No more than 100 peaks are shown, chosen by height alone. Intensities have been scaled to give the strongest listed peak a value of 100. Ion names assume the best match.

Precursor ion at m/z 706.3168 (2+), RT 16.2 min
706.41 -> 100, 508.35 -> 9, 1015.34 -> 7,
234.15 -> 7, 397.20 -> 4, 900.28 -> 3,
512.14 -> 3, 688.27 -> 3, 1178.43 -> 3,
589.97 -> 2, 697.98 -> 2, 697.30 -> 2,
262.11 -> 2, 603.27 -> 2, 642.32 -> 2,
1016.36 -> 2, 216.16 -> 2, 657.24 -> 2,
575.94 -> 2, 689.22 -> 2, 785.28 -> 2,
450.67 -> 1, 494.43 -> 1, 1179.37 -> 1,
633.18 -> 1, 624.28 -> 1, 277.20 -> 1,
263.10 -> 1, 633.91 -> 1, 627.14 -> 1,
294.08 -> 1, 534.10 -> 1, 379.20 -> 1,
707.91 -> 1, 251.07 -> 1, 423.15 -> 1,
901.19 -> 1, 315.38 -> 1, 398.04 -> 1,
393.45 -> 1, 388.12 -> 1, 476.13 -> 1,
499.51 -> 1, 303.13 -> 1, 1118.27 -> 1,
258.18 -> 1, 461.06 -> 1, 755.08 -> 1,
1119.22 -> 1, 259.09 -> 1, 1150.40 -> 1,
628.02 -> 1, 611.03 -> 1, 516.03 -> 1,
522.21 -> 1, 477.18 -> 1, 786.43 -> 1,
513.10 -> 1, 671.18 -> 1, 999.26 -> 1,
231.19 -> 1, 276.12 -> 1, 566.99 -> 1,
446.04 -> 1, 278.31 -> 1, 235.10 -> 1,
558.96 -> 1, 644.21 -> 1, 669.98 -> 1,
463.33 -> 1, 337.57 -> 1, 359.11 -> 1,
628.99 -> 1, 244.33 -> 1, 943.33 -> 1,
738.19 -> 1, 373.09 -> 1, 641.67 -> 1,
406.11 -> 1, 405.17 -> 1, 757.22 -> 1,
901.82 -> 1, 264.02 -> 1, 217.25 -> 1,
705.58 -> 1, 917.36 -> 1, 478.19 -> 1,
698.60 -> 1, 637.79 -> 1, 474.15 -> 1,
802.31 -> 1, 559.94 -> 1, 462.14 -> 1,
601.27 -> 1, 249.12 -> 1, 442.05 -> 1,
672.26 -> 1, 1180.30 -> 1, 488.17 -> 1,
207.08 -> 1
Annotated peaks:
234.15,y(2)+
397.20,y(3)+
512.14,y(4)+
627.14,y(5)+
294.08,b(2)+
423.15,b(3)+
657.24,b(5)+
785.28,b(6)+
900.28,b(7)+
1015.34,b(8)+
508.35,b(8)++
1178.43,b(9)+
633.18,b(10)++
216.16,y(2)-H2O+
379.20,y(3)-H2O+
738.19,y(6)-NH3+
276.12,b(2)-H2O+
277.20,b(2)-NH3+
405.17,b(3)-H2O+
406.11,b(3)-NH3+
476.13,b(4)-H2O+
1150.40,a(9)+
697.30,precursor-H2O++
398.04,y(3)+ isotope
513.10,y(4)+ isotope
628.02,y(5)+ isotope
786.43,b(6)+ isotope
901.19,b(7)+ isotope
1016.36,b(8)+ isotope
1179.37,b(9)+ isotope
ID: HREAYQDDYSK
Confidence: 99%
Mods: none
Elemental formula: C60H86N18O22
Calculated monoisotopic mass: 1410.6164 Da
Backbone bonds with an ion: 8 of 10
Source protein: Glutamate synthase [NADPH] large chain (gltA, P39812)
Neutral mass: 1410.619 Da

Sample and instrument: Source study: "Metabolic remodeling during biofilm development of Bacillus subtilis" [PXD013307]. The sample comes from Bacillus subtilis subsp. subtilis NCIB 3610 = ATCC 6051 = DSM 10. Experimental condition: strain: NCIB 3610; material: pellicle biofilm cells; time: 28 h. The digest was prepared with trypsin. Note that fragmentation was by HCD. Expect fragment mass errors of up to 0.5 m/z.